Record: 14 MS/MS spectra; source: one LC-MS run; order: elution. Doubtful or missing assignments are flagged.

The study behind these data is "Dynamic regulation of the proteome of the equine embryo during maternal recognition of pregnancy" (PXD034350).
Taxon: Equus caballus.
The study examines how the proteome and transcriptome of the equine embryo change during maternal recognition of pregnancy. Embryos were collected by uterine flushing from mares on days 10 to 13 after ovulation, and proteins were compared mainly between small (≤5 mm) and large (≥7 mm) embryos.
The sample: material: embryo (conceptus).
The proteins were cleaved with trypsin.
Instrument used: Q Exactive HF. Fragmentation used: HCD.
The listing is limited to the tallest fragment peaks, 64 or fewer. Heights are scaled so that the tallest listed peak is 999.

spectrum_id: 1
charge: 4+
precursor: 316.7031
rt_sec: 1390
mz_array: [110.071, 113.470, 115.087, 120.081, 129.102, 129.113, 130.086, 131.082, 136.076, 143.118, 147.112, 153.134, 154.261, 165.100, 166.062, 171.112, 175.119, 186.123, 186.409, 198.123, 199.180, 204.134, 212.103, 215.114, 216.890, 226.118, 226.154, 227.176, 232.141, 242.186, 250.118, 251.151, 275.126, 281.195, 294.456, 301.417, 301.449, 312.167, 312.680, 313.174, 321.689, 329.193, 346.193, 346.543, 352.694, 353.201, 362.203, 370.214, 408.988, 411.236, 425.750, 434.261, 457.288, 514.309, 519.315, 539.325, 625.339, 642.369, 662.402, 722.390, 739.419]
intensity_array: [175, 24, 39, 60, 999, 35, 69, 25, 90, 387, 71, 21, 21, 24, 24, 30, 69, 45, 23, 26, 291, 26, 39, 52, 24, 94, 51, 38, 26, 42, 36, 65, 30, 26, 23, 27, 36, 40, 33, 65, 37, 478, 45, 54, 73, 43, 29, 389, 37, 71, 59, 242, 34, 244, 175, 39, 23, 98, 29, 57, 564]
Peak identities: none
Best candidate: unidentified

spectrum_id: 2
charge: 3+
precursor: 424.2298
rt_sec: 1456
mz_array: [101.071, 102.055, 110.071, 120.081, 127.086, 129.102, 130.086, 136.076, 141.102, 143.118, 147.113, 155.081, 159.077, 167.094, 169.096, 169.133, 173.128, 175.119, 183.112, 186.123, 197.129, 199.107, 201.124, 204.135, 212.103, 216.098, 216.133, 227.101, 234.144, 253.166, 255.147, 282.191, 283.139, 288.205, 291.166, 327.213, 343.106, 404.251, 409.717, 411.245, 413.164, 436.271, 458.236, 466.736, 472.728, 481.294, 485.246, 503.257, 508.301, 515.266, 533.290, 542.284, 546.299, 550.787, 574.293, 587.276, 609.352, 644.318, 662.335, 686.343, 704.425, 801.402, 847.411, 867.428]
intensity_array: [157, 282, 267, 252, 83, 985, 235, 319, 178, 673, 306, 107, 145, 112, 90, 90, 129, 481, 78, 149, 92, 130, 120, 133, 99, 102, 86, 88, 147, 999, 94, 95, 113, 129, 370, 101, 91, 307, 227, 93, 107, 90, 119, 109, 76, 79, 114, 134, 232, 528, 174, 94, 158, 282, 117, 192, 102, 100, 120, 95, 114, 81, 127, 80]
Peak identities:
* 129.102 = y1-H2O
* 143.118 = a1
* 291.166 = y3
* 404.251 = y4
* 147.113 = y1
* 550.787 = y10²⁺
* 102.055 = E immonium
* 130.086 = y1-NH3
* 533.290 = y5
* 101.071 = Q immonium
* 234.144 = y2
* 847.411 = y8
* 662.335 = y6
* 283.139 = internal PGQ
* 609.352 = b5
* 327.213 = b2
* 644.318 = y6-H2O
* 216.133 = y2-H2O
* 867.428 = b7
* 481.294 = b4
Best candidate: [+57.0215]-IRPGQEELGSK
Chance of being right: 0.85
Other possibilities: other (confidence 0.15)

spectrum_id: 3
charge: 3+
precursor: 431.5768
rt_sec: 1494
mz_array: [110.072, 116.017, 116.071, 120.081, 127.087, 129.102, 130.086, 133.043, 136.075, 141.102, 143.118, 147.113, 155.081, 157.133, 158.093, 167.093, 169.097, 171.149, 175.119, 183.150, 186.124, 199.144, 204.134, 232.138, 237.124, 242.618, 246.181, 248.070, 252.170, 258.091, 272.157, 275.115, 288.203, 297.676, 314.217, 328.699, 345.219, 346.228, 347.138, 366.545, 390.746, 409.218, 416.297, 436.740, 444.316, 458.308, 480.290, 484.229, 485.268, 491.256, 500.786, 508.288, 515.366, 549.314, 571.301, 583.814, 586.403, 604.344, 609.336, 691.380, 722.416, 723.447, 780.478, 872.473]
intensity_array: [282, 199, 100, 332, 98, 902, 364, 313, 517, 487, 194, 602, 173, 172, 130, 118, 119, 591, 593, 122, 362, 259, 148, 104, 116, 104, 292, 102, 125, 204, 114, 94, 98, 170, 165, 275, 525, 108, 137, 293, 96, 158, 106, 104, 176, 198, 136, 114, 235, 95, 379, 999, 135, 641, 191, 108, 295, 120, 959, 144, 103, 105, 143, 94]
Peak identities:
* 508.288 = y4
* 609.336 = y5
* 175.119 = y1
* 136.075 = Y immonium
* 186.124 = b1
* 133.043 = C(cam) immonium
* 571.301 = b4
* 314.217 = b2
* 158.093 = y1-NH3
* 722.416 = y6
* 288.203 = y2
* 491.256 = y4-NH3
Best candidate: [+57.0215]-KKPC[+57.0215]ITYGLR
Chance of being right: 0.70
Other possibilities: K[+57.0215]KPC[+57.0215]ITYGLR (confidence 0.15); KK[+57.0215]PC[+57.0215]ITYGLR (confidence 0.05)

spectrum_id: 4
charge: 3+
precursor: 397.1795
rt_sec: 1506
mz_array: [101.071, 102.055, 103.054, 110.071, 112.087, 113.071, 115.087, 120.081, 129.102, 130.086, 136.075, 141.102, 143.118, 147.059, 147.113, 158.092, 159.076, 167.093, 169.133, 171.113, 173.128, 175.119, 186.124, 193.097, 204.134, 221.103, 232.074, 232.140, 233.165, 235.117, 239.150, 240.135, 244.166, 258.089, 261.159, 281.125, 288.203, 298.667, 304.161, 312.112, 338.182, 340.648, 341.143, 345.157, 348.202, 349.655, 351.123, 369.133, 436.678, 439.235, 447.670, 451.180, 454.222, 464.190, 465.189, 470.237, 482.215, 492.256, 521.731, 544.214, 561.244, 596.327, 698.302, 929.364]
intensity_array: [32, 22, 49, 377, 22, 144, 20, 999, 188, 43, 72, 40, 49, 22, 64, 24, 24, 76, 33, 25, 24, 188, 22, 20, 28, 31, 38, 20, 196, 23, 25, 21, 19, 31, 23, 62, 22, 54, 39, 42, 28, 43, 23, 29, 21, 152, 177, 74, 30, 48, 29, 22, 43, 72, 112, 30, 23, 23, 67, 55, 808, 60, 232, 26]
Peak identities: none
Best candidate: no reliable match

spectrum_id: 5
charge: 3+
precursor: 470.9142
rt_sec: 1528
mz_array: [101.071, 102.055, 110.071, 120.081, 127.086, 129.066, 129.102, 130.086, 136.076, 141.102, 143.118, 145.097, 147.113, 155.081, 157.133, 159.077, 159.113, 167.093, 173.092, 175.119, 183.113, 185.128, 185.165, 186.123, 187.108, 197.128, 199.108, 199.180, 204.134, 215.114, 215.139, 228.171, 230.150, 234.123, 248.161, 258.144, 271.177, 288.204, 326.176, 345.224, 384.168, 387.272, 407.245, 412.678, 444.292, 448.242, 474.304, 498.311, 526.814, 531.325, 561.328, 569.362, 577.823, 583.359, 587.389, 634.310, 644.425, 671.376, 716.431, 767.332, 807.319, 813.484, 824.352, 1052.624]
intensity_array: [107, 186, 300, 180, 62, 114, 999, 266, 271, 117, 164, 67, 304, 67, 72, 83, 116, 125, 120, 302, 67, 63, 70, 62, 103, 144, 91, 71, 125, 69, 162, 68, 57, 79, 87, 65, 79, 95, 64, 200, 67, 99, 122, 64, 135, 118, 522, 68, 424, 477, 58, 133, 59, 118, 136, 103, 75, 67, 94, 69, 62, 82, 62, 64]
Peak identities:
* 474.304 = y4
* 175.119 = y1
* 110.071 = H immonium
* 102.055 = E immonium
* 587.389 = y5
* 387.272 = y3
* 288.204 = y2
* 716.431 = y6
* 271.177 = y2-NH3
* 412.678 = b6²⁺
* 824.352 = b6
Best candidate: KNH[+57.0215]EEEISVLR
Chance of being right: 0.30
Other possibilities: KNHE[+57.0215]EEISVLR (confidence 0.20); KNHEE[+57.0215]EISVLR (confidence 0.20); other (confidence 0.30)

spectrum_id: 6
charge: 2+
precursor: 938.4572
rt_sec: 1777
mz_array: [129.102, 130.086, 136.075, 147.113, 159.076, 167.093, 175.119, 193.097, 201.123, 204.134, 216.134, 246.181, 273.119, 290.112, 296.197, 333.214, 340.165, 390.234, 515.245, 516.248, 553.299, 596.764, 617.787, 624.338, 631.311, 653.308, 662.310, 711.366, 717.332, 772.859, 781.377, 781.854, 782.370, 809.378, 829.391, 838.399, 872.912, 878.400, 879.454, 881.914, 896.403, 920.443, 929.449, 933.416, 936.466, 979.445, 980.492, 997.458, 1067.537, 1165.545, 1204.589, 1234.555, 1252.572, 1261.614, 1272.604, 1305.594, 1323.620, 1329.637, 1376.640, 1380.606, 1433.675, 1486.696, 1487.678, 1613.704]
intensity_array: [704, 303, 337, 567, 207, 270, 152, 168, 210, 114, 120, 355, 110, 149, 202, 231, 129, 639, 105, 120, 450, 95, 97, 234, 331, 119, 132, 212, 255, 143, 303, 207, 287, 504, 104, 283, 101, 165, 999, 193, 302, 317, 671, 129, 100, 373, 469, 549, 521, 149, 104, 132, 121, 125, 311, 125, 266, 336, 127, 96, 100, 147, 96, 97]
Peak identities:
* 879.454 = y9
* 129.102 = y1-H2O
* 929.449 = parent-H2O²⁺
* 390.234 = y4
* 147.113 = y1
* 997.458 = b9
* 1067.537 = y11
* 809.378 = b7
* 980.492 = y10
* 553.299 = y5
* 979.445 = b9-H2O
* 246.181 = y2
* 136.075 = Y immonium
* 631.311 = y12²⁺
* 130.086 = y1-NH3
* 896.403 = b8
* 838.399 = y16²⁺
* 1323.620 = b13
* 717.332 = y14²⁺
* 624.338 = y6
* 333.214 = y3
* 711.366 = y7
* 201.123 = b2
* 781.854 = y15²⁺
* 159.076 = internal AS
* 296.197 = b3-H2O
* 881.914 = y17²⁺
* 878.400 = b8-H2O
* 1165.545 = b11
* 772.859 = y15-H2O²⁺
* 662.310 = b13²⁺
* 1234.555 = b12-H2O
* 1376.640 = y13
* 1261.614 = y12
* 1305.594 = b13-H2O
* 1252.572 = b12
* 653.308 = b13-H2O²⁺
* 829.391 = y16-H2O²⁺
* 872.912 = y17-H2O²⁺
* 1433.675 = y14
* 617.787 = b12-H2O²⁺
Best candidate: LSLEGDH[+57.0215]STPASAYGSVK
Chance of being right: 0.75
Other possibilities: other (confidence 0.25)

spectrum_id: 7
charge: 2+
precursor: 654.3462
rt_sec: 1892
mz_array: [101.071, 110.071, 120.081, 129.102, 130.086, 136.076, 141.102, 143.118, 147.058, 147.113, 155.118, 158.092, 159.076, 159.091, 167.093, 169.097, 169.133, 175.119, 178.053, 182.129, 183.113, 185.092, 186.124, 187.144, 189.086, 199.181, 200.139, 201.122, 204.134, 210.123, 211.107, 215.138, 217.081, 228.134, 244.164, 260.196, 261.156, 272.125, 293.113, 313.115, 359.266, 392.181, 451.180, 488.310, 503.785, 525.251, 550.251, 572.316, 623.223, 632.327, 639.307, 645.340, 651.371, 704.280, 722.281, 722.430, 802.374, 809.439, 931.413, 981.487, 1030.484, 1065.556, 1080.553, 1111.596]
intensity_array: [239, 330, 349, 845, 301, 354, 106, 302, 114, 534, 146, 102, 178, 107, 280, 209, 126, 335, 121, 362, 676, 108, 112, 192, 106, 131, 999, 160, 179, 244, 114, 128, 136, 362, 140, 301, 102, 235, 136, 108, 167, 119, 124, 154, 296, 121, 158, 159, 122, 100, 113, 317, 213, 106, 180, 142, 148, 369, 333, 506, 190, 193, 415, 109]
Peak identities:
* 200.139 = a2
* 129.102 = y1-H2O
* 147.113 = y1
* 981.487 = y8
* 1080.553 = y9
* 809.439 = y7
* 228.134 = b2
* 136.076 = Y immonium
* 931.413 = b8-H2O
* 645.340 = parent-H2O²⁺
* 130.086 = y1-NH3
* 260.196 = y2
* 210.123 = b2-H2O
* 101.071 = a1
* 272.125 = internal VD[+57.0215]
* 651.371 = y5
* 1030.484 = b9-H2O
* 159.076 = internal SA
* 359.266 = y3
* 488.310 = y4
* 802.374 = b7-H2O
* 293.113 = internal YE
* 451.180 = internal SAYE
* 392.181 = internal YEV
* 211.107 = b2-NH3
* 639.307 = b6-H2O
Best candidate: QVVD[+57.0215]SAYEVIK
Chance of being right: 0.90
Other possibilities: none close

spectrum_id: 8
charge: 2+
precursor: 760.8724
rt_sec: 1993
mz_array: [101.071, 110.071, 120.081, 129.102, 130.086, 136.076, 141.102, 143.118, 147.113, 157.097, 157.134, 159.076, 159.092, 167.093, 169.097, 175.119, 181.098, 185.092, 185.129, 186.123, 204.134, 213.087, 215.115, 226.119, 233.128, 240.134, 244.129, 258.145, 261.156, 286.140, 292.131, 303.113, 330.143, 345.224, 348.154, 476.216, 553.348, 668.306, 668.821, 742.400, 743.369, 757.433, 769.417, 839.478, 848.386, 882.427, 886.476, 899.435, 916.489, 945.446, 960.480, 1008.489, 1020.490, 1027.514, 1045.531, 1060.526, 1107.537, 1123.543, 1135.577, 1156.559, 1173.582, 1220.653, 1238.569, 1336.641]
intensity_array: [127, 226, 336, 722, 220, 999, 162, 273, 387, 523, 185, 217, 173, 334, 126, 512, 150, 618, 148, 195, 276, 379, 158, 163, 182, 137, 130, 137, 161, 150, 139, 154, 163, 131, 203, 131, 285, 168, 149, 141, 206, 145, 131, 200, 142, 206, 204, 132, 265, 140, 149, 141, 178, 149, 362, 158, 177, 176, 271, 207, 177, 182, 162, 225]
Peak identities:
* 136.076 = Y immonium
* 129.102 = y1-H2O
* 185.092 = b2
* 157.097 = a2
* 147.113 = y1
* 1045.531 = y8
* 120.081 = F immonium
* 553.348 = y4
* 916.489 = y7
* 110.071 = H immonium
* 1336.641 = y10
* 130.086 = y1-NH3
* 1156.559 = y9-NH3
* 348.154 = b3
* 1173.582 = y9
* 330.143 = b3-H2O
* 668.821 = y10²⁺
* 1027.514 = y8-H2O
* 769.417 = y6
* 476.216 = b4
* 101.071 = Q immonium
Best candidate: SPYQEFTDH[+57.0215]LVK
Chance of being right: 0.70
Other possibilities: other (confidence 0.30)

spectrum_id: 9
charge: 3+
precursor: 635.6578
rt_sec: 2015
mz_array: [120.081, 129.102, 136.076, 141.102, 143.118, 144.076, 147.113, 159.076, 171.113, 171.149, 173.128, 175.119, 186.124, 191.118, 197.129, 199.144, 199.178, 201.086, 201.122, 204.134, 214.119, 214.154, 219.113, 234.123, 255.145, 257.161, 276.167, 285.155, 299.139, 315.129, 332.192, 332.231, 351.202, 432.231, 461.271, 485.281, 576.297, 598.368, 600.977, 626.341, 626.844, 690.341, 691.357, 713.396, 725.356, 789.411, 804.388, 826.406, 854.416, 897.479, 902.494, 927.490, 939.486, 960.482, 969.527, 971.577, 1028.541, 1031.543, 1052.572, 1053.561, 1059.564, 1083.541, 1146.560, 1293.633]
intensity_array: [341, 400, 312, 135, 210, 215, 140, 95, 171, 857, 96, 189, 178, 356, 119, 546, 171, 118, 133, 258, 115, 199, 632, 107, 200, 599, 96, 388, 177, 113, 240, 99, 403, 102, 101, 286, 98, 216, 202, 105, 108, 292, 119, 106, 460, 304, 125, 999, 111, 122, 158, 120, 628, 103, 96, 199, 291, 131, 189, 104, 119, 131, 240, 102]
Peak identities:
* 171.149 = a2
* 199.144 = b2
* 129.102 = y1-H2O
* 120.081 = F immonium
* 789.411 = y6
* 690.341 = y5
* 1146.560 = y9
* 902.494 = y7
* 147.113 = y1
* 1031.543 = y8
* 804.388 = y13²⁺
* 315.129 = internal AEN
* 1293.633 = y10
* 461.271 = y3
* 332.231 = y2
* 576.297 = y4
Best candidate: VVVAENFDEIVNDEK[+57.0215]K
Chance of being right: 0.55
Other possibilities: VVVAENFDEIVNDE[+57.0215]KK (confidence 0.10); other (confidence 0.35)

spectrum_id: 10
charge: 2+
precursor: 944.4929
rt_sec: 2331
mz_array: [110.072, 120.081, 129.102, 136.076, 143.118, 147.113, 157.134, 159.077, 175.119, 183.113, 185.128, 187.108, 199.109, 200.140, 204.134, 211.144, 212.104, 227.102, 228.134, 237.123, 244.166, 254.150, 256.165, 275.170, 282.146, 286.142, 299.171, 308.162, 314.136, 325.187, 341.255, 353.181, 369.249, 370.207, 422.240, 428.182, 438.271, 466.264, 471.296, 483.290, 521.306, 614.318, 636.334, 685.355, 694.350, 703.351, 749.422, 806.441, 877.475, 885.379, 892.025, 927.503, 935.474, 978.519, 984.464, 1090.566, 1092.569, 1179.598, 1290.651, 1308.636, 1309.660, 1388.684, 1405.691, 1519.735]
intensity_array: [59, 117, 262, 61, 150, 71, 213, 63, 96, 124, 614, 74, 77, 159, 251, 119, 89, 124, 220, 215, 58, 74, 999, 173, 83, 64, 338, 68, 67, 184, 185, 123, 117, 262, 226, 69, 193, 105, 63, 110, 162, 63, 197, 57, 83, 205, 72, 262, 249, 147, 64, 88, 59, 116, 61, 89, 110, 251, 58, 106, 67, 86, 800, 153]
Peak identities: none
Best candidate: not identified

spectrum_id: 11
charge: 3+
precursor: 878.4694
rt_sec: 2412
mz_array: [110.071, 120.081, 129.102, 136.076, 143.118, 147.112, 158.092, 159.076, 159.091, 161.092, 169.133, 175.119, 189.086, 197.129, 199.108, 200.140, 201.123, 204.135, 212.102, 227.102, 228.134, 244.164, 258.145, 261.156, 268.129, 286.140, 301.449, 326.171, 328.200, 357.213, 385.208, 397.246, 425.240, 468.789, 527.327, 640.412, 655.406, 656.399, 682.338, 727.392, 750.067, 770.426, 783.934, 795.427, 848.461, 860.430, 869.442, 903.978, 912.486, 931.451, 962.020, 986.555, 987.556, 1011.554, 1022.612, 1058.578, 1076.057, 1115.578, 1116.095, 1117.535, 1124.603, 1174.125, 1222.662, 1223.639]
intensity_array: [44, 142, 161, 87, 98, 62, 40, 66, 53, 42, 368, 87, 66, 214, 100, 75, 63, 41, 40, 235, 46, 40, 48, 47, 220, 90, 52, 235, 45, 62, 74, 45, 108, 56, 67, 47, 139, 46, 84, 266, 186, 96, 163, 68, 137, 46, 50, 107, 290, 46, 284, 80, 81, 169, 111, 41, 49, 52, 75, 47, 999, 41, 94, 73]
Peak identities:
* 1124.603 = y20²⁺
* 169.133 = internal PV-CO
* 912.486 = y16²⁺
* 962.020 = y17²⁺
* 727.392 = y13²⁺
* 227.102 = internal PE
* 326.171 = internal VPE
* 268.129 = b3-H2O
* 197.129 = internal PV
* 1011.554 = y18²⁺
* 783.934 = y14²⁺
* 655.406 = y5
* 848.461 = y15²⁺
* 425.240 = internal VPEV
* 903.978 = y16-NH3²⁺
* 199.108 = internal TP
* 770.426 = y6
* 1222.662 = y22²⁺
* 286.140 = b3
* 175.119 = y1
* 682.338 = internal PEVVQE
* 200.140 = internal VQ-CO
* 1116.095 = y20-NH3²⁺
* 385.208 = b4
* 159.076 = internal SA
* 189.086 = b2
* 357.213 = a4
* 258.145 = a3
* 228.134 = internal VQ
* 328.200 = y5²⁺
* 161.092 = a2
* 1174.125 = y21²⁺
* 158.092 = y1-NH3
Best candidate: STPVPEVVQELPLTSAVDDVRQPR picked at isotope +1
Chance of being right: 0.99
Other possibilities: none close

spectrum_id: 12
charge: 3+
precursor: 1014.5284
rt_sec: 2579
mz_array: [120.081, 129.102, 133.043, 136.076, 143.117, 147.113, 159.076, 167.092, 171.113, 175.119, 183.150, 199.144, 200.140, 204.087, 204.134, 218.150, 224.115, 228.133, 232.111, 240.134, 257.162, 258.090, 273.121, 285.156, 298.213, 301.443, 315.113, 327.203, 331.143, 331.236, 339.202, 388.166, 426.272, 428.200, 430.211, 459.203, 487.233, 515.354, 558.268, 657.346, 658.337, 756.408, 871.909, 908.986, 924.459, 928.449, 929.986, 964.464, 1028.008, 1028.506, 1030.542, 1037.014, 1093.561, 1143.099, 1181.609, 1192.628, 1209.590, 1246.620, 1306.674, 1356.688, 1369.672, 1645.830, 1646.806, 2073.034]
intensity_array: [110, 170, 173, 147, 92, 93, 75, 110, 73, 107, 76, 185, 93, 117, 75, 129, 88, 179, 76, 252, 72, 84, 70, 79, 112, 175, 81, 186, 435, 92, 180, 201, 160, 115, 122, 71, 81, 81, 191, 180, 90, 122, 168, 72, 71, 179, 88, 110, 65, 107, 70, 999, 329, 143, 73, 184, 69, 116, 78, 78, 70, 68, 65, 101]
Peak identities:
* 1037.014 = y19²⁺
* 331.143 = b3
* 1093.561 = y20²⁺
* 388.166 = internal C[+57.0215]VQ
* 558.268 = b5
* 327.203 = internal VQV
* 199.144 = internal VV
* 1192.628 = y22²⁺
* 657.346 = b6
* 228.133 = internal VQ
* 133.043 = C(cam) immonium
* 129.102 = y1-H2O
* 426.272 = internal VQVV
* 1143.099 = y21²⁺
* 218.150 = y2
* 756.408 = b7
* 430.211 = b4
* 1246.620 = y11
* 298.213 = internal VVV
* 1028.506 = y19-NH3²⁺
* 2073.034 = y19
* 200.140 = y2-H2O
* 147.113 = y1
* 143.117 = a2
* 331.236 = y3
* 258.090 = internal PC[+57.0215]
* 515.354 = y5
* 487.233 = internal C[+57.0215]VQV
* 315.113 = internal PC[+57.0215]G
* 171.113 = b2
* 459.203 = internal AC[+57.0215]VQ
* 1030.542 = y9
* 1645.830 = y15
* 1028.008 = y19-H2O²⁺
Best candidate: VAC[+57.0215]VQVVVIPC[+57.0215]GITNALSEEDRDALIAK picked at isotope +1
Chance of being right: 0.99
Other possibilities: none close

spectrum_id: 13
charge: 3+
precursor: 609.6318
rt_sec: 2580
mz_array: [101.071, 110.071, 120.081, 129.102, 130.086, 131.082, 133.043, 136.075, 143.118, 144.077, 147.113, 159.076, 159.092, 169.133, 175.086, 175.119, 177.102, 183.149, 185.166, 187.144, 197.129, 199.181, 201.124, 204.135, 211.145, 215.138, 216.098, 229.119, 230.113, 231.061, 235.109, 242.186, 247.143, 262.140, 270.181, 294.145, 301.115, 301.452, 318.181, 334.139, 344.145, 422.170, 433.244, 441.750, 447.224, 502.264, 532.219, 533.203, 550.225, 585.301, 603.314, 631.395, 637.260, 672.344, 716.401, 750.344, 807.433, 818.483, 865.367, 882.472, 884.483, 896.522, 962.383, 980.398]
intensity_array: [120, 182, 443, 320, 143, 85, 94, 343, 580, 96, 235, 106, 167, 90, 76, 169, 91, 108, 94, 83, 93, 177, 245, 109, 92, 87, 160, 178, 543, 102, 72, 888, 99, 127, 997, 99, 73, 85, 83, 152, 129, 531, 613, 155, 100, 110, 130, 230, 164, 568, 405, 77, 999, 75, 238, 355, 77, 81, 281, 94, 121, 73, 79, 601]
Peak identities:
* 637.260 = y5
* 270.181 = b2
* 242.186 = a2
* 433.244 = b3
* 980.398 = y8
* 143.118 = a1
* 422.170 = y3
* 603.314 = b5-H2O
* 750.344 = y6
* 136.075 = Y immonium
* 129.102 = y1-H2O
* 865.367 = y7
* 201.124 = internal LS
* 716.401 = b6-H2O
* 147.113 = y1
* 533.203 = y4-NH3
* 229.119 = internal ID
* 550.225 = y4
* 216.098 = internal SQ
* 130.086 = y1-NH3
* 532.219 = y4-H2O
* 344.145 = internal IDD
* 262.140 = y2
* 101.071 = Q immonium
* 502.264 = b4-H2O
* 231.061 = internal DD
* 133.043 = C(cam) immonium
* 197.129 = internal TL-H2O
* 215.138 = internal TL
* 187.144 = internal TL-CO
* 962.383 = y8-H2O
Best candidate: [+57.0215]-LVYSTLIDDLSQC[+57.0215]DK
Chance of being right: 0.70
Other possibilities: other (confidence 0.30)

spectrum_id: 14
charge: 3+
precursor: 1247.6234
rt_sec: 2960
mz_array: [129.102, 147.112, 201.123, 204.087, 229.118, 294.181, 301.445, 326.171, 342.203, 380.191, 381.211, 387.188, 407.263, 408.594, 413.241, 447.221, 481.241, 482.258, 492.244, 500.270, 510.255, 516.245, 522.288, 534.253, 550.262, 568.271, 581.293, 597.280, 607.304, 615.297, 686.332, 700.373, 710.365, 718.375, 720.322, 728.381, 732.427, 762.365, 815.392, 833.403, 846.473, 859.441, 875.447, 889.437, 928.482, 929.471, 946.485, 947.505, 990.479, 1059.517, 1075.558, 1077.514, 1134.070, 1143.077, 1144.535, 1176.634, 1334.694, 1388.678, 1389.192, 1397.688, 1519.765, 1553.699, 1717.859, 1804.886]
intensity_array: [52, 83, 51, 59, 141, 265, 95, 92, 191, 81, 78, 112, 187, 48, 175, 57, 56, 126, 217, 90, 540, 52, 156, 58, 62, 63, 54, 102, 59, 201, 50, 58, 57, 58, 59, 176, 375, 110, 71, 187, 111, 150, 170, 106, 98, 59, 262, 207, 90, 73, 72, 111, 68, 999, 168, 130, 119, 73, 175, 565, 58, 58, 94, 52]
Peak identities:
* 1143.077 = y22²⁺
* 1397.688 = y27²⁺
* 510.255 = internal PPVSE
* 732.427 = y6
* 294.181 = y2
* 946.485 = b9
* 947.505 = y8
* 615.297 = b6
* 342.203 = b3
* 407.263 = y3
* 728.381 = b7
* 1389.192 = y27-NH3²⁺
* 413.241 = b4
* 875.447 = b8
* 522.288 = y4
* 859.441 = y16²⁺
* 229.118 = b2
* 1176.634 = y10
* 482.258 = b5-H2O
* 1334.694 = y12
* 387.188 = internal LASD
* 846.473 = y7
* 597.280 = b6-H2O
* 928.482 = b9-H2O
* 1717.859 = y16
* 326.171 = internal PLD
* 500.270 = b5
* 147.112 = y1
* 380.191 = internal PPGQ
* 381.211 = internal PPVS
* 1388.678 = y27-H2O²⁺
* 1075.558 = y9
* 1134.070 = y22-H2O²⁺
* 568.271 = internal PPGQTS
* 607.304 = internal PPVSEP
* 1519.765 = y14
* 447.221 = internal DIFA
* 710.365 = b7-H2O
* 481.241 = internal PPGQT
* 1804.886 = y17
* 129.102 = y1-H2O
* 201.123 = a2
Best candidate: DLLASDIFAPPVSEPPGQTSPTGQSATQTNPLDLFK picked at isotope +1
Chance of being right: 0.99
Other possibilities: none close